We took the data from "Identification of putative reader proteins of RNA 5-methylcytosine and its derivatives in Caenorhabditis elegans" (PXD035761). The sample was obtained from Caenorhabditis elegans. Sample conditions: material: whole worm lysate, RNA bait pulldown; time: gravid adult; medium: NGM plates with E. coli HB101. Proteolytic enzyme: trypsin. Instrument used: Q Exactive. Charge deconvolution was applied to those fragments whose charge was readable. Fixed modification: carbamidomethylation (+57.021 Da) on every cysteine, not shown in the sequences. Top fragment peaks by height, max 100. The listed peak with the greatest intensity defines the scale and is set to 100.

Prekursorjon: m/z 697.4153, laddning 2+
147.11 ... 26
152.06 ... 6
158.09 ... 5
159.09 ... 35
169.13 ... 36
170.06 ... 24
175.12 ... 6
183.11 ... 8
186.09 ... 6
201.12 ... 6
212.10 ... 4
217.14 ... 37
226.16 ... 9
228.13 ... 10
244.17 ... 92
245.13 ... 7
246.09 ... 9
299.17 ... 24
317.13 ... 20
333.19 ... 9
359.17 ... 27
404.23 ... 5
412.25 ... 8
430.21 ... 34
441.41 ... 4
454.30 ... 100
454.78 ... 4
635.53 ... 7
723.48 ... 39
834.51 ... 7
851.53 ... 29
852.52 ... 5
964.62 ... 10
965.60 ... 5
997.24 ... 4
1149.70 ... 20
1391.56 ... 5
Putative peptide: IMNALQGLVPLPK (prob. 99%)
PTMs: none
Chemical formula: C64H112N16O16S
Share of listed intensity explained: 73%
Bond coverage: 8 of 12
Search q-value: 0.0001
Protein match: Acyl-CoA dehydrogenase family member 11 (acds-10, O01590)
Organism: Caenorhabditis elegans
Precursor neutral mass: 1392.816 Da
Peak identities:
* 454.30 = y4
* 244.17 = y2
* 723.48 = y7
* 217.14 = a2
* 430.21 = b4
* 851.53 = y8
* 359.17 = b3
* 147.11 = y1
* 299.17 = internal NAL
* 1149.70 = y11
* 317.13 = internal MNA
* 964.62 = y9
* 246.09 = internal MN
* 226.16 = y2-H2O
* 412.25 = internal LQGL
* 245.13 = b2
* 834.51 = y8-NH3
* 186.09 = internal NA
* 158.09 = internal NA-CO